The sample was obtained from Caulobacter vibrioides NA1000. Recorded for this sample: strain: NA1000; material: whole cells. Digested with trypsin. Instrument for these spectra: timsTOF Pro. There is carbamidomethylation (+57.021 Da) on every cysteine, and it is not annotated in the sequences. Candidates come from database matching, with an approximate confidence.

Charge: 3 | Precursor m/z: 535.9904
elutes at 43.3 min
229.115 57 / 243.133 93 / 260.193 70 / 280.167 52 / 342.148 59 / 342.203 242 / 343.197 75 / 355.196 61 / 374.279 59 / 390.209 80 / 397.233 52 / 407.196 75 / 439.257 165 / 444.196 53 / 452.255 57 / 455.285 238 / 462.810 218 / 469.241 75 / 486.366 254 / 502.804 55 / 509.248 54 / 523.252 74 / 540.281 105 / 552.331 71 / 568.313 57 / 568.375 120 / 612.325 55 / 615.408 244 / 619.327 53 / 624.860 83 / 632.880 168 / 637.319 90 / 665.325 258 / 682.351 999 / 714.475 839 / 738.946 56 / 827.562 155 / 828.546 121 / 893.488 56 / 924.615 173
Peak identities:
m/z 486.366: y4
m/z 615.408: y5 +E
m/z 714.475: y6 +V
m/z 827.562: y7 +L
m/z 924.615: y8 +P
m/z 462.810: y8 2+
m/z 632.880: y11 2+ +PEN
m/z 568.313: b6
m/z 682.351: b7 +N
m/z 390.209: b8 2+ +P
m/z 665.325: b7-NH3
m/z 243.133: int(EL)
m/z 342.203: int(LVE)
m/z 355.196: int(KPE)
m/z 439.257: int(PLVE)
m/z 455.285: int(LVEL)
m/z 469.241: int(KPEN)
Peptide call: AAAKPENPLVELLIK
Match confidence: 0.99
Calculated monoisotopic mass: 1604.9501 Da | Share of listed intensity explained: 73% | Backbone bonds with an ion: 7 of 14 | Observed mass: 1604.949 Da | Order not fixed by the main ion series: A1-K4, P5-E6, L12-K15